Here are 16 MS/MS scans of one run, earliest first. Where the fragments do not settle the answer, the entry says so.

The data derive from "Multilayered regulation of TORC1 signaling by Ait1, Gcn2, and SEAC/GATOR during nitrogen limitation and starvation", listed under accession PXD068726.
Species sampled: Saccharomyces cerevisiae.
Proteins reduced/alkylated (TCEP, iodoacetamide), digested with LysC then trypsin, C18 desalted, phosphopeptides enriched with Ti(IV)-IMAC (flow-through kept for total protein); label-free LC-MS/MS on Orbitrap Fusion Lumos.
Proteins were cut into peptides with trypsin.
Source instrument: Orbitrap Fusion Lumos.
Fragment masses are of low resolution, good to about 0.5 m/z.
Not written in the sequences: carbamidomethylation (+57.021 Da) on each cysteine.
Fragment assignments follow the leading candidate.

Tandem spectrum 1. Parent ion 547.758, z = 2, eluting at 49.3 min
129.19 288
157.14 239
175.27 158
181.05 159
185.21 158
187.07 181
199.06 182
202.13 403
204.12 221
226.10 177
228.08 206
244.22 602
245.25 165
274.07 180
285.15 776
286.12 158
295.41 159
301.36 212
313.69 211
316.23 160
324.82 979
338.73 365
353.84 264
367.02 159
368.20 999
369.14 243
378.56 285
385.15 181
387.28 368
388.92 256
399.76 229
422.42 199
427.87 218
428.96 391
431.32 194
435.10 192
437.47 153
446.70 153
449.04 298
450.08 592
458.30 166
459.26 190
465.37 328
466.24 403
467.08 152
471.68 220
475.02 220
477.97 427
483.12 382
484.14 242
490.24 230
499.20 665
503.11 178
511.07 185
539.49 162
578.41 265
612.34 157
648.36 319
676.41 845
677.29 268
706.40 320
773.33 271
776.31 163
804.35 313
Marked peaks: y2 at 204.12; b2 at 285.15; b3 at 466.24; b5 at 676.41; b5(2+) at 338.73; b6 at 804.35; y2-NH3 at 187.07; y3-NH3 at 274.07; y6-NH3 at 612.34; b3-H3PO4 at 368.20; b3-NH3 at 449.04; b4-H3PO4 at 465.37; b5-H3PO4 at 578.41; b6-H3PO4 at 706.40; a1 at 129.19; parent-H3PO4(2+) at 499.20; b3-H3PO4 M+1 at 369.14; b3 M+1 at 467.08; b5 M+1 at 677.29
Leading candidate: RQT(+79.97)PLQSNA (high)
Calculated mass: 1093.4917 Da
Matched intensity: 39%
Taxon: Saccharomyces cerevisiae

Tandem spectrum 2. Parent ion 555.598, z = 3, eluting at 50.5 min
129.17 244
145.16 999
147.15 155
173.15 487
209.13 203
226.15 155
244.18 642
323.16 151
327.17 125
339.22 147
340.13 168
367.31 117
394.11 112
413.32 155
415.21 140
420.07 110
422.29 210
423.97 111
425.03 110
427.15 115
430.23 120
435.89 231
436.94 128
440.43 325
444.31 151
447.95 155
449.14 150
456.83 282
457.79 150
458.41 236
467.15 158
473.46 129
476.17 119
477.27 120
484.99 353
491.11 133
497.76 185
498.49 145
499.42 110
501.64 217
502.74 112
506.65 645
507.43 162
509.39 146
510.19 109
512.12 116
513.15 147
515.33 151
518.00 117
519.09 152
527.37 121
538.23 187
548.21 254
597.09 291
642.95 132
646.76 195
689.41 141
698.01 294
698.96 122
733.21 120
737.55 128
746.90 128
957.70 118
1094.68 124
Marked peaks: y1 at 147.15; y2 at 244.18; y4 at 538.23; y8(2+) at 484.99; y10(2+) at 597.09; y13(2+) at 746.90; y13(3+) at 498.49; b2 at 173.15; b5 at 473.46; b9(2+) at 456.83; y1-H2O at 129.17; y2-H2O at 226.15; y3-H3PO4 at 327.17; y4-H3PO4 at 440.43; y5-H3PO4 at 527.37; y8-H3PO4(2+) at 435.89; y13-H3PO4(2+) at 698.01; a2 at 145.16
Leading candidate: TANSVHSNTQSLT(+79.97)PK (fairly high)
Calculated mass: 1663.7567 Da
Matched intensity: 42%
Taxon: Saccharomyces cerevisiae

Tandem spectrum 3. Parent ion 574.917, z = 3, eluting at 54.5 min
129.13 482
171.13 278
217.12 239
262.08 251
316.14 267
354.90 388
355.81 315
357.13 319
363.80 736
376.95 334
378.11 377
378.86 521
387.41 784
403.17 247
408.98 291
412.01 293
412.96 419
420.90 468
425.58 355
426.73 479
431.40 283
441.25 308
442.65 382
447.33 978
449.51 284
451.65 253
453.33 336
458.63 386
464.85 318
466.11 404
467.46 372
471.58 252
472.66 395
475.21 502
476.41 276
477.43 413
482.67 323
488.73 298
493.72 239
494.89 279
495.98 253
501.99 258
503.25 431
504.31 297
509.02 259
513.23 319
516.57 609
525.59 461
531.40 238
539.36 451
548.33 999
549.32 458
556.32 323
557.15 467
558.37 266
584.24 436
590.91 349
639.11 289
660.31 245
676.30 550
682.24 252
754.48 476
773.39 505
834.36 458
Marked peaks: y4 at 447.33; y5 at 548.33; y6 at 676.30; y7 at 773.39; y7(2+) at 387.41; y10(2+) at 557.15; b3 at 357.13; b11(2+) at 639.11; b8-H3PO4(2+) at 426.73; b10-H3PO4(2+) at 539.36; b6 or b12(2+) at 682.24; y5 M+1 at 549.32
Leading candidate: SRISS(+79.97)AST(+79.97)PQTSQGR (very low); or SRIS(+79.97)SAST(+79.97)PQTSQGR (very low); or SRISSAS(+79.97)T(+79.97)PQTSQGR (very low); or S(+79.97)RISSAST(+79.97)PQTSQGR (very low)

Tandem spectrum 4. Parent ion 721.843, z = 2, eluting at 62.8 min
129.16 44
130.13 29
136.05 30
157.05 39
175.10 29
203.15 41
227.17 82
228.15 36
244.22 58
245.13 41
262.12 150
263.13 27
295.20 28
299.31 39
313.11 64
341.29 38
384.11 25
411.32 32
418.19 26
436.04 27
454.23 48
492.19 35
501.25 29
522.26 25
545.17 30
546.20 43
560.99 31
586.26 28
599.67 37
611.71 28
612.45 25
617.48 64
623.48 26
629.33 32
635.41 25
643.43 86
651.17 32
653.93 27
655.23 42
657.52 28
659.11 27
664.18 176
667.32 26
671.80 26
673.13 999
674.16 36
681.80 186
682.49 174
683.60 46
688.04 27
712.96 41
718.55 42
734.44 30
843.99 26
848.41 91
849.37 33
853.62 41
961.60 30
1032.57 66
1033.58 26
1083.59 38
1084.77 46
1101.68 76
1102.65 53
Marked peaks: y1 at 175.10; y2 at 262.12; y4 at 492.19; y6 at 734.44; y7 at 848.41; y8 at 961.60; y9 at 1032.57; b3 at 411.32; y10-H3PO4 at 1101.68; b2-NH3 at 227.17; b3-H3PO4 at 313.11; b4-H3PO4 at 384.11; b8-H3PO4 at 853.62; b10-H3PO4 at 1083.59; a4 at 454.23; parent-H3PO4(2+) at 673.13; y7 M+1 at 849.37; y9 M+1 at 1033.58; y10-H3PO4 M+1 at 1102.65
Leading candidate: SRS(+79.97)AINIETESR (fairly high)
Calculated mass: 1441.6562 Da
Matched intensity: 49%
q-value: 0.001
Taxon: Saccharomyces cerevisiae

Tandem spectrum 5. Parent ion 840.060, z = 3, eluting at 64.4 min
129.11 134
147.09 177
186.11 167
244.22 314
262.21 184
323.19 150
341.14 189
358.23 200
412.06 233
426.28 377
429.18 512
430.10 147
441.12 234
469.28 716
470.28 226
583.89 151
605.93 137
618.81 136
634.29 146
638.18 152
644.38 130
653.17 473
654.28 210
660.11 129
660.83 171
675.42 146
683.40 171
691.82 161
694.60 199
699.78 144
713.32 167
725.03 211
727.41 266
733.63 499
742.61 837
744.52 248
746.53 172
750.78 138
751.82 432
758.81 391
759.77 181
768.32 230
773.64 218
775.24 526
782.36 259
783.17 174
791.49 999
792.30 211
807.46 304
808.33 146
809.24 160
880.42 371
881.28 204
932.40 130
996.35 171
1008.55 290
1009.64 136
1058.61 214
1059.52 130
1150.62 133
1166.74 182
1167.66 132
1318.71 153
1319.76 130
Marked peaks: y1 at 147.09; y4 at 469.28; y8 at 880.42; y10 at 1008.55; y12 at 1150.62; y14 at 1318.71; y14(2+) at 660.11; y15(2+) at 750.78; b2 at 244.22; b3 at 358.23; b4 at 429.18; b9 at 932.40; y1-H2O at 129.11; b3-NH3 at 341.14; b16-H2O(2+) at 775.24; parent-H3PO4(3+) at 807.46; b4 M+1 at 430.10; y4 M+1 at 470.28; y8 M+1 at 881.28; y10 M+1 at 1009.64; y14 M+1 at 1319.76
Leading candidate: NENAVSTDTST(+79.97)PAAAGAPEGKPPQK (low); or NENAVSTDTS(+79.97)TPAAAGAPEGKPPQK (very low); or NENAVS(+79.97)TDTSTPAAAGAPEGKPPQK (very low)
Taxon: Saccharomyces cerevisiae

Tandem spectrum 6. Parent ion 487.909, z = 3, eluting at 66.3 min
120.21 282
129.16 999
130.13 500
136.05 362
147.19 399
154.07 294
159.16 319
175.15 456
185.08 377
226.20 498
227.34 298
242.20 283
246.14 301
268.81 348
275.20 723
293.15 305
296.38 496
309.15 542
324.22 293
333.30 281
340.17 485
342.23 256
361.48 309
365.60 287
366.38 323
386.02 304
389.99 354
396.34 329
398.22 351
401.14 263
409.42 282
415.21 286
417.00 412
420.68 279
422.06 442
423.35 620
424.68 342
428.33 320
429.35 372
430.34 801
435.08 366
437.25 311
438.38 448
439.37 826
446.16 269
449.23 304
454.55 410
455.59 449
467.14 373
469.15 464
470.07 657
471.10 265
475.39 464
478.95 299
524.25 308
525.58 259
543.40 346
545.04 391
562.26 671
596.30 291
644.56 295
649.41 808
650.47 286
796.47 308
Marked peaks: y1 at 147.19; y2 at 275.20; y4 at 475.39; y6 at 649.41; y7 at 796.47; y8(2+) at 449.23; b2 at 159.16; b3 at 340.17; b4 at 437.25; y1-H2O at 129.16; b3-H3PO4 at 242.20; y5 or y10(2+) at 562.26; parent-H3PO4(3+) at 455.59; F immonium at 120.21; y6 M+1 at 650.47
Leading candidate: TGT(+79.97)PQTFSSSIKK (fairly high)
Calculated mass: 1460.6912 Da
Matched intensity: 28%
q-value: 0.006
Taxon: Saccharomyces cerevisiae

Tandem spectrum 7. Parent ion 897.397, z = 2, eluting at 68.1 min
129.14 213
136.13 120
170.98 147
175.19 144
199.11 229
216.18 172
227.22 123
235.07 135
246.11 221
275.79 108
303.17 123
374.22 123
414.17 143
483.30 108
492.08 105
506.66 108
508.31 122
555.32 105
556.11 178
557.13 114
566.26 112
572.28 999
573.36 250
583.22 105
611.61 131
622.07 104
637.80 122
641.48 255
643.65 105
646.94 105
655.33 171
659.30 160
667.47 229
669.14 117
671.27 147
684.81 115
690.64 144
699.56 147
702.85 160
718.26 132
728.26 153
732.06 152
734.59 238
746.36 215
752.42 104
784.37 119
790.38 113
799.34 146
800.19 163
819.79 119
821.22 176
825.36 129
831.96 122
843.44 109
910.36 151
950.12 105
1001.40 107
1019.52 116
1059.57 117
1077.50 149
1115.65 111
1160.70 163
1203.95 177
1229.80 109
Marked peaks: y1 at 175.19; y2 at 246.11; y3 at 374.22; y5 at 572.28; y9(2+) at 506.66; y14(2+) at 746.36; b2 at 216.18; b3 at 303.17; y5-NH3 at 555.32; y6-H3PO4 at 655.33; y8-H3PO4 at 843.44; y10-H3PO4 at 1001.40; b2-NH3 at 199.11; y5 M+1 at 573.36
Leading candidate: QSSFSTGSASTT(+79.97)PTQAR (low); or QSSFS(+79.97)TGSASTTPTQAR (very low); or QSSFSTGSAS(+79.97)TTPTQAR (very low); or QSSFST(+79.97)GSASTTPTQAR (very low)
Taxon: Saccharomyces cerevisiae

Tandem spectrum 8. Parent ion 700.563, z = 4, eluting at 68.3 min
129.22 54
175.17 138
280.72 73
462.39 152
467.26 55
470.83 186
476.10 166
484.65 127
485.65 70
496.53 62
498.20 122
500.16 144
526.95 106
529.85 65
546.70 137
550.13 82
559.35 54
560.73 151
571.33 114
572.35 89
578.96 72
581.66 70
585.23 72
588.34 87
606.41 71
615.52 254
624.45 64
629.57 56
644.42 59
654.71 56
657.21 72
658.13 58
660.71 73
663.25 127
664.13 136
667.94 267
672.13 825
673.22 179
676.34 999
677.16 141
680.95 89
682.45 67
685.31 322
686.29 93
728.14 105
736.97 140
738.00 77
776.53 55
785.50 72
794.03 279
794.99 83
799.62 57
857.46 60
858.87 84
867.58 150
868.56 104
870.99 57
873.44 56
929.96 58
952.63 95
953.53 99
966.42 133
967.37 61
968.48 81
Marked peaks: y1 at 175.17; y4(2+) at 280.72; y13(2+) at 794.03; b4 at 500.16; b5 at 571.33; b6 at 685.31; y16-H3PO4(2+) at 952.63; b9-H3PO4 at 968.48; a1 at 129.22; b11-H3PO4(2+) or y10(2+) at 615.52; y11(2+) or b18-H3PO4(3+) at 672.13; y12(2+) or b13-H3PO4(2+) at 736.97; y14(2+) or b8-H3PO4 at 867.58; parent-H3PO4(4+) at 676.34; b6 M+1 at 686.29
Leading candidate: RIDDANIS(+79.97)TFNENHTNSTENRDR (low); or RIDDANIST(+79.97)FNENHTNSTENRDR (low)
Taxon: Saccharomyces cerevisiae

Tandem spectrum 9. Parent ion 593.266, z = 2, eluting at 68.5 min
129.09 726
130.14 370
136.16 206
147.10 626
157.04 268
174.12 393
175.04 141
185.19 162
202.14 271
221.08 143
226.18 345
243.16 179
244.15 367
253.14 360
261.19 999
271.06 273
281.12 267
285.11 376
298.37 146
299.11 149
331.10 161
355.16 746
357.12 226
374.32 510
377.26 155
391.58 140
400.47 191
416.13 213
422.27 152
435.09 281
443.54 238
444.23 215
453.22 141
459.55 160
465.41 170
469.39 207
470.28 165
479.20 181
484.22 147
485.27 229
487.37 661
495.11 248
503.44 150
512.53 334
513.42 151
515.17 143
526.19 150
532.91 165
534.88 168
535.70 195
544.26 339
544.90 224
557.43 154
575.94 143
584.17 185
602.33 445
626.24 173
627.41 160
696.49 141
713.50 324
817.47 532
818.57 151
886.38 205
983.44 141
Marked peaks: y1 at 147.10; y2 at 261.19; y3 at 374.32; y4 at 487.37; y5 at 602.33; y7 at 817.47; b2 at 202.14; b5 at 584.17; y1-H2O at 129.09; y2-H2O at 243.16; y4-H2O at 469.39; b3-H3PO4 at 271.06; a2 at 174.12; parent-H3PO4(2+) at 544.26; y7 M+1 at 818.57
Leading candidate: NSS(+79.97)SQDLLNK (medium); or NS(+79.97)SSQDLLNK (very low); or NSSS(+79.97)QDLLNK (very low)
Taxon: Saccharomyces cerevisiae

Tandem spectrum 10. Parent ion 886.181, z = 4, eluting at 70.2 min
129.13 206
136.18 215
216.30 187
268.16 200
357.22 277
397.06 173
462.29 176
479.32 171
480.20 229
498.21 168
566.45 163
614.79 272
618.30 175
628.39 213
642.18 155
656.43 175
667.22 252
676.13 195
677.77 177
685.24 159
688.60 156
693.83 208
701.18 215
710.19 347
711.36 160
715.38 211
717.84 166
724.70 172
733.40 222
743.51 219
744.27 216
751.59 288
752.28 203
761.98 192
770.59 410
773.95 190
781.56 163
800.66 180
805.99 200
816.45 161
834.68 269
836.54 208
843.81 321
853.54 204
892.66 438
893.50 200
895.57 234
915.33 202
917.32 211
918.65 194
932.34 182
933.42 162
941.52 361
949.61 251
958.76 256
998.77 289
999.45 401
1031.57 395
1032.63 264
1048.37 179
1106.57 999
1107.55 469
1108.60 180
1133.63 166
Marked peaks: y7 at 895.57; y9 at 1106.57; y12(2+) at 710.19; y13(2+) at 800.66; y15(2+) at 892.66; y17(2+) at 998.77; y18(2+) at 1048.37; b3 at 357.22; b6 at 628.39; b7 at 715.38; b8 at 816.45; b9 at 917.32; b10 at 1031.57; b14(2+) at 724.70; b15(2+) at 773.95; y13-H3PO4(2+) at 751.59; y18-H3PO4(2+) at 999.45; a1 at 129.13; y15-H3PO4(2+) or y14(2+) at 843.81; b10 M+1 at 1032.63; y9 M+1 at 1107.55
Leading candidate: RSLPSSSTTNTNSNVPDPST(+79.97)PSKPNLEVNHQR (low); or RSLPSSSTTNTNSNVPDPSTPS(+79.97)KPNLEVNHQR (very low); or RSLPSSSTTNTNSNVPDPS(+79.97)TPSKPNLEVNHQR (very low)
Taxon: Saccharomyces cerevisiae

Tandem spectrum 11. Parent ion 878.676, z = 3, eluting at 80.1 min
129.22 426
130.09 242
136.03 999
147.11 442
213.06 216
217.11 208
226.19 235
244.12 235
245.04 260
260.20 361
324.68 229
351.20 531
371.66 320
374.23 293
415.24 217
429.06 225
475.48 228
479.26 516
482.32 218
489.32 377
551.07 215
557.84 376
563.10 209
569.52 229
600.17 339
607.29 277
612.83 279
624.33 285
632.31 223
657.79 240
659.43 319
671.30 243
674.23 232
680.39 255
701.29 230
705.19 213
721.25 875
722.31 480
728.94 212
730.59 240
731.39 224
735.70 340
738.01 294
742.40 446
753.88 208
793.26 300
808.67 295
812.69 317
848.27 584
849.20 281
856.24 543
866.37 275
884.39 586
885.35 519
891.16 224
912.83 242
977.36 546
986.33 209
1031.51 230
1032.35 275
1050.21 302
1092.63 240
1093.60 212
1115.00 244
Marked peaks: y1 at 147.11; y2 at 260.20; y3 at 374.23; y4 at 489.32; y7 at 848.27; y8 at 977.36; b4 at 351.20; b5 at 479.26; b6 at 607.29; b7 at 721.25; b8 at 884.39; b9 at 1031.51; b8-H2O at 866.37; Y immonium at 136.03; b7 M+1 at 722.31; y7 M+1 at 849.20
Leading candidate: AAAHQQNYFNDS(+79.97)DDEDDEDNIK (high)
Calculated mass: 2632.9827 Da
Matched intensity: 37%
Taxon: Saccharomyces cerevisiae

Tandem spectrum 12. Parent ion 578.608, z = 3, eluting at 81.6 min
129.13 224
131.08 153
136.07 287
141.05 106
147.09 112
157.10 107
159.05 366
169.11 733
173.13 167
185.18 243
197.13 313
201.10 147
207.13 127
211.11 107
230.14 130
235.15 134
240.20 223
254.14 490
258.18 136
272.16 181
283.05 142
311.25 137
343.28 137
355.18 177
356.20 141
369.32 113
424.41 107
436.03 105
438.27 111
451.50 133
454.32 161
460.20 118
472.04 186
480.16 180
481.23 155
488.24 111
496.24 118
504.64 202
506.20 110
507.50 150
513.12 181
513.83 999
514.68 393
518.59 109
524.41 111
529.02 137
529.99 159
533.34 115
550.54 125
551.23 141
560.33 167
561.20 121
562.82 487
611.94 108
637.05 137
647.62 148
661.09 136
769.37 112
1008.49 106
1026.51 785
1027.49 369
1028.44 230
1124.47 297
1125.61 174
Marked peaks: y1 at 147.09; y9 at 1124.47; y9(2+) at 562.82; y11(2+) at 661.09; b2 at 159.05; b3 at 272.16; b4 at 343.28; y1-H2O at 129.13; y2-H3PO4 at 230.14; y4-H3PO4 at 454.32; y7-H3PO4 at 769.37; y9-H3PO4 at 1026.51; b2-H2O at 141.05; b3-H2O at 254.14; a2 at 131.08; y9-H3PO4(2+) or y8(2+) at 513.83; y9 M+1 at 1125.61
Leading candidate: ASIAAPVPCSDLHST(+79.97)K (low); or ASIAAPVPCSDLHS(+79.97)TK (very low); or ASIAAPVPCS(+79.97)DLHSTK (very low)
Taxon: Saccharomyces cerevisiae

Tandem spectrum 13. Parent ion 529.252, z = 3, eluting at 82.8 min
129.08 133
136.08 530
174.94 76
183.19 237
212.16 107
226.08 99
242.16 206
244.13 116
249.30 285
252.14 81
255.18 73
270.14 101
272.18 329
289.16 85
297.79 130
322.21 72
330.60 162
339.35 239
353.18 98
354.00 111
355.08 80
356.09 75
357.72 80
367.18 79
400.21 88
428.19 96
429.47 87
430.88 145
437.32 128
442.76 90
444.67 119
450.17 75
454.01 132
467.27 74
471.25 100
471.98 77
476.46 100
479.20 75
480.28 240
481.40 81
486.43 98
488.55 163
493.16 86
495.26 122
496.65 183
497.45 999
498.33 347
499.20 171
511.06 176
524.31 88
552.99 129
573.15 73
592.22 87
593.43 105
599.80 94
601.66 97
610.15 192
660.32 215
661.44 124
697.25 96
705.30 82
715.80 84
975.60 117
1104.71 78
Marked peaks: y1 at 174.94; y2 at 272.18; y3 at 400.21; y4 at 497.45; y4(2+) at 249.30; y5 at 660.32; y7(2+) at 430.88; y8 at 975.60; y8(2+) at 488.55; y9 at 1104.71; y9(2+) at 552.99; y10(2+) at 610.15; b3-H3PO4 at 270.14; Y immonium at 136.08; y4 M+1 at 498.33
Leading candidate: SS(+79.97)LNEDSLYPKPR (low); or S(+79.97)SLNEDSLYPKPR (low)
Taxon: Saccharomyces cerevisiae

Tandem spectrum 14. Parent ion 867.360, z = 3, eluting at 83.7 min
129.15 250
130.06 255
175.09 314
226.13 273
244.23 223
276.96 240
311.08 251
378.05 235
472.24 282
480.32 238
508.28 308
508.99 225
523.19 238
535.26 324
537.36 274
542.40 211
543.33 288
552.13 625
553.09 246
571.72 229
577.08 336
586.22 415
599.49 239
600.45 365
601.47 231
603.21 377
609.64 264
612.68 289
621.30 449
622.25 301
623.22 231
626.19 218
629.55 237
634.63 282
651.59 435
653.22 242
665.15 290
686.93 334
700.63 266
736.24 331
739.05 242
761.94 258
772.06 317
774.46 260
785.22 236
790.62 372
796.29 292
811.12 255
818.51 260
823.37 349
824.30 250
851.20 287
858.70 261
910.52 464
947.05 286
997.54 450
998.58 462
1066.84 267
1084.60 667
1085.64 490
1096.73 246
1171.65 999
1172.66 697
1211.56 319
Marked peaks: y1 at 175.09; y4 at 508.28; y5 at 621.30; y5(2+) at 311.08; y6 at 736.24; y7 at 823.37; y8 at 910.52; y9 at 997.54; y10 at 1084.60; y11(2+) at 586.22; b21(3+) at 790.62; b5-NH3 at 523.19; b11-H3PO4(2+) at 609.64; y16(3+) or y5-H2O at 603.21; y20(2+) or y11 at 1171.65; y10 M+1 at 1085.64
Leading candidate: GSNS(+79.97)NSS(+79.97)RHDNLSSSSSDIIYGR (low); or GS(+79.97)NSNSS(+79.97)RHDNLSSSSSDIIYGR (very low); or GSNS(+79.97)NS(+79.97)SRHDNLSSSSSDIIYGR (very low); or GSNSNS(+79.97)S(+79.97)RHDNLSSSSSDIIYGR (very low)

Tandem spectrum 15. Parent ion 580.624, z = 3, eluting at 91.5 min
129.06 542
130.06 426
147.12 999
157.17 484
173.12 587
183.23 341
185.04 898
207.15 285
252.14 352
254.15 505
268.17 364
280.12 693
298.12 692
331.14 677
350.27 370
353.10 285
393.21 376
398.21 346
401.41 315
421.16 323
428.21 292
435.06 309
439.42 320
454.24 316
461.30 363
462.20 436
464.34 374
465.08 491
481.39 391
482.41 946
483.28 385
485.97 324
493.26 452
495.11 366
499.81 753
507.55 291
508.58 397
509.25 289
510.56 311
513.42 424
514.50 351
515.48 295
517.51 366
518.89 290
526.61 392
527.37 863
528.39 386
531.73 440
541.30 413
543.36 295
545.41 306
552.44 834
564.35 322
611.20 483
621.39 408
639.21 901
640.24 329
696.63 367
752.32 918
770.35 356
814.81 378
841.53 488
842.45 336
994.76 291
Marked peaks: y1 at 147.12; y3 at 331.14; y5 at 527.37; y7 at 770.35; y8 at 841.53; b5 at 639.21; b6 at 752.32; b8(2+) at 485.97; b4-H3PO4 at 428.21; b5-H3PO4 at 541.30; b7-H3PO4(2+) at 401.41; a1 or y1-H2O at 129.06; y8(2+) or b3-H2O at 421.16; y5-H2O or b4-NH3 at 509.25; y5 M+1 at 528.39; b5 M+1 at 640.24; y8 M+1 at 842.45
Leading candidate: RDS(+79.97)SIIM(+15.99)ANEPVAIK (medium); or RDSS(+79.97)IIM(+15.99)ANEPVAIK (very low)
Taxon: Saccharomyces cerevisiae

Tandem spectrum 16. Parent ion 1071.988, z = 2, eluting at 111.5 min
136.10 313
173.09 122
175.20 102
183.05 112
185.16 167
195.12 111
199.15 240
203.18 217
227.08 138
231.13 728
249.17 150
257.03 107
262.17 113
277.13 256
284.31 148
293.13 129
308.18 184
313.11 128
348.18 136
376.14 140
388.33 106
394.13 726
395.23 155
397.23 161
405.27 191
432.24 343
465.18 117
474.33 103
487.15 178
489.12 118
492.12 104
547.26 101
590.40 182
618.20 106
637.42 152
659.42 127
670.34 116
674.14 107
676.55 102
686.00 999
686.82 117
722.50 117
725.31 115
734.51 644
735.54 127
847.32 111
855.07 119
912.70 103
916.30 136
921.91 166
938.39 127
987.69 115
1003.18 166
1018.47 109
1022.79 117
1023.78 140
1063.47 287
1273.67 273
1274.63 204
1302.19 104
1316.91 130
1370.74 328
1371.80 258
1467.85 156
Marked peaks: y2 at 262.17; b2 at 231.13; b3 at 394.13; y4-H3PO4 at 432.24; y6-H3PO4 at 590.40; y6-H2O at 670.34; y8-H3PO4 at 847.32; y12-H3PO4 at 1273.67; y13-H3PO4 at 1370.74; y13-H3PO4(2+) at 686.00; y14-H3PO4 at 1467.85; y14-H3PO4(2+) at 734.51; b3-H2O at 376.14; a2 at 203.18; b4-H2O or y9-H3PO4(2+) at 489.12; Y immonium at 136.10; b3 M+1 at 395.23
Leading candidate: TEYLAPPPLSEEQASS(+79.97)TDK (low); or TEYLAPPPLSEEQASST(+79.97)DK (low); or TEYLAPPPLSEEQAS(+79.97)STDK (very low)
Taxon: Saccharomyces cerevisiae